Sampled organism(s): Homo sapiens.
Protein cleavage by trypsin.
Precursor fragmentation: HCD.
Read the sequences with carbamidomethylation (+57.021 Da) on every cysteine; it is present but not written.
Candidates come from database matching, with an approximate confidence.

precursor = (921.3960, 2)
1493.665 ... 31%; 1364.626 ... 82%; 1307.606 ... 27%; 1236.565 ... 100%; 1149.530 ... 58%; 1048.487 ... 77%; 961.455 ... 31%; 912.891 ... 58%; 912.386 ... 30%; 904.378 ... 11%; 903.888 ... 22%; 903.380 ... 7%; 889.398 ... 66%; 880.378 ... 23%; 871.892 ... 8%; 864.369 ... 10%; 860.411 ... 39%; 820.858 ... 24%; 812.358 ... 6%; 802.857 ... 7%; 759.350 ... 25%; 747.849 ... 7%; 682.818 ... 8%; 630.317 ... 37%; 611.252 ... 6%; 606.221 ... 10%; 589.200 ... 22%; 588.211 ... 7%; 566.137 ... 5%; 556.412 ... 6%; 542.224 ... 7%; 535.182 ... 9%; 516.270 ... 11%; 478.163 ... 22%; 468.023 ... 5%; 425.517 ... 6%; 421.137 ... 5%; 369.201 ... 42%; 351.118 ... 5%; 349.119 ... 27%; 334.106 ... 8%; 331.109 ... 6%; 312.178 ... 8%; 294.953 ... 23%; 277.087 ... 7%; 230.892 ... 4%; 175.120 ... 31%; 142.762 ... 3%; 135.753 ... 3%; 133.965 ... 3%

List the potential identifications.
- NSM[+15.9949]EGASTSTTENFGHR - confident

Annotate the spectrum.
y1 175.120 | int M[+15.9949]E 277.087 | y2 312.178 | b3-H2O 331.109 | int M[+15.9949]EG 334.106 | b3 349.119 | y3 369.201 | b4 478.163 | y4 516.270 | b5 535.182 | b6-CH4SO 542.224 | b6-H2O 588.211 | b6-NH3 589.200 | b6 606.221 | y5 630.317 | y13^2+ 682.818 | y6 759.350 | y15^2+ 820.858 | y7 860.411 | y16^2+ 864.369 | parent-CH4SO^2+ 889.398 | parent-H2O^2+ 912.386 | parent-NH3^2+ 912.891 | y8 961.455 | y9 1048.487 | y10 1149.530 | y11 1236.565 | y12 1307.606 | y13 1364.626 | y14 1493.665

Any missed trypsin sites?
Zero.

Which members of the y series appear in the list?
y1, y2, y3, y4, y5, y6, y7, y8, y9, y10, y11, y12, y13, y14, y15 and y16.